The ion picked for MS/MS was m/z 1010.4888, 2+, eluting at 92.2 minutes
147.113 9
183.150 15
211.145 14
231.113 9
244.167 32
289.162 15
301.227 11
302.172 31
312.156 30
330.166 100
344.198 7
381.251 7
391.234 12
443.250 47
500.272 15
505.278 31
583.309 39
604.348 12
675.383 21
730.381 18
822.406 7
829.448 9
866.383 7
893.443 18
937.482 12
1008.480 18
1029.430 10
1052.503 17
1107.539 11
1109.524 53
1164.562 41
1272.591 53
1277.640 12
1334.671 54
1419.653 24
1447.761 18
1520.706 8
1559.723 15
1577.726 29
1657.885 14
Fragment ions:
y1 147.113
y2 244.167
a3 302.172
b3-18 312.156
b3 330.166
y3 391.234
b4 443.250
b5 500.272
y4 505.278
b6-18 583.309
y5 604.348
y6 675.383
b7-18 730.381
b8-18 893.443
y8 937.482
y9 1052.503
y10 1109.524
y11 1272.591
y12 1419.653
y13 1520.706
y14-18 1559.723
y14 1577.726
Rank 1: (fo)-STILGTFYGDFDAVNFPK
Reliability: about even
Not ruled out: S(fo)TILGTFYGDFDAVNFPK, less likely; ST(fo)ILGTFYGDFDAVNFPK, less likely
The fragments leave the site open.
Source protein: Putative lipoprotein (PBR_1964, D8DWD4); Neutral mass: 2018.963 Da

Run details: Taxonomy: Segatella baroniae B14. Experimental condition: strain: B14; material: cells; medium: M2-B. The digest was prepared with trypsin. Setup: Q Exactive HF, HCD.